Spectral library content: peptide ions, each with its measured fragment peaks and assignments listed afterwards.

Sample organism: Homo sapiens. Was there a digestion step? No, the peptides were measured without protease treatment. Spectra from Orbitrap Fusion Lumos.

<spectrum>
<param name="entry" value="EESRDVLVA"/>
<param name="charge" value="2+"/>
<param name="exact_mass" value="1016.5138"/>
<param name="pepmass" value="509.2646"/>
<masses>120.081 126.055 129.103 154.050 166.087 171.077 178.151 189.088 189.124 217.083 288.120 292.166 492.247 494.262 563.284 564.287 571.321 599.244 617.255 634.321 635.325 657.326 658.331 670.319 686.331 688.328 698.312 700.364 716.324 729.367 759.438 783.402 799.401 800.404 801.411 811.397 829.408 900.480 910.464 928.477</masses>
<heights>4 2 6 2 4 2 3 16 12 15 5 3 2 3 3 6 3 8 3 2 5 2 7 6 4 2 13 2 33 6 4 2 2 8 26 24 100 2 2 9</heights>
<ion>"" "" "" "" "" "" "" "" "y2" "" "" "" "" "" "" "" "" "b5-H2O" "b5" "" "" "" "" "" "" "a6" "b6-H2O" "" "b6" "" "y7" "" "" "" "a7" "b7-H2O" "b7" "a8" "b8-H2O" "b8"</ion>
</spectrum>
P(correct): 0.99

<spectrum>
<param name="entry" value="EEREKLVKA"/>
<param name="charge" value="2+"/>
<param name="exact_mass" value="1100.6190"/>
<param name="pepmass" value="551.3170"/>
<masses>129.103 213.124 218.151 672.334 767.408 785.419 856.492 861.388 866.477 884.487 889.384 972.588 994.571 1003.620 1012.582 1030.593 1065.609 1083.620 1101.573 1101.630</masses>
<heights>5 2 4 1 1 4 5 1 2 18 4 3 2 1 19 3 1 7 19 100</heights>
<ion>"" "" "y2" "b5" "b6-H2O" "b6" "a7" "" "b7-H2O" "b7" "" "y8" "b8-H2O" "" "b8" "" "" "" "" "precursor"</ion>
</spectrum>
P(correct): 0.99

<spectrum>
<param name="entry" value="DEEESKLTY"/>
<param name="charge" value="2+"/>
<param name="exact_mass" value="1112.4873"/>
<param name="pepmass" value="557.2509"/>
<masses>102.056 110.072 120.081 129.103 136.077 165.056 181.062 182.082 199.072 201.124 215.140 217.083 226.156 245.078 259.094 283.131 374.122 431.263 436.257 458.264 474.222 524.311 541.302 559.312 569.296 587.307 611.344 670.345 688.356 722.377 740.387 813.368 831.378 833.410 851.420 869.430 885.409 914.416 932.426 1113.682</masses>
<heights>9 14 13 100 31 13 13 44 11 7 7 75 7 59 7 20 15 16 6 8 7 10 7 9 15 16 34 17 17 13 37 15 25 7 26 62 7 15 25 13</heights>
<ion>"immonium E" "" "" "" "immonium Y" "" "" "y1" "" "" "int LT" "a2" "" "b2" "int EE" "y2" "b3" "" "" "int ESKL" "int EESK" "y4" "" "" "" "" "y5" "" "" "y6-H2O" "y6" "b7-H2O" "b7" "" "y7-H2O" "y7" "" "b8-H2O" "b8" ""</ion>
</spectrum>
P(correct): 0.99

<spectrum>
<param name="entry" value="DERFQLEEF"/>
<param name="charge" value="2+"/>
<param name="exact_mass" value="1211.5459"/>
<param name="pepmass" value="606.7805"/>
<masses>102.055 104.071 120.081 131.071 136.076 147.102 166.087 203.129 219.135 231.114 237.124 243.135 259.093 265.119 277.119 346.224 364.188 364.235 382.199 426.191 648.312 676.308 718.391 761.397 789.392 803.409 803.481 831.476 890.441 918.435 966.544 994.539 1011.568 1019.482 1047.478 1077.577 1095.587 1110.618 1148.650 1194.662</masses>
<heights>5 4 11 4 24 14 17 7 23 4 5 3 3 10 20 5 8 3 4 3 3 22 44 11 25 4 16 100 8 56 16 60 3 10 39 5 11 3 3 11</heights>
<ion>"immonium E" "" "immonium F" "" "" "" "y1" "" "" "" "" "" "" "" "y2-H2O" "" "" "" "" "" "a5" "b5" "" "a6" "b6" "" "" "" "a7" "b7" "" "" "" "a8" "b8" "" "" "" "" ""</ion>
</spectrum>
P(correct): 0.99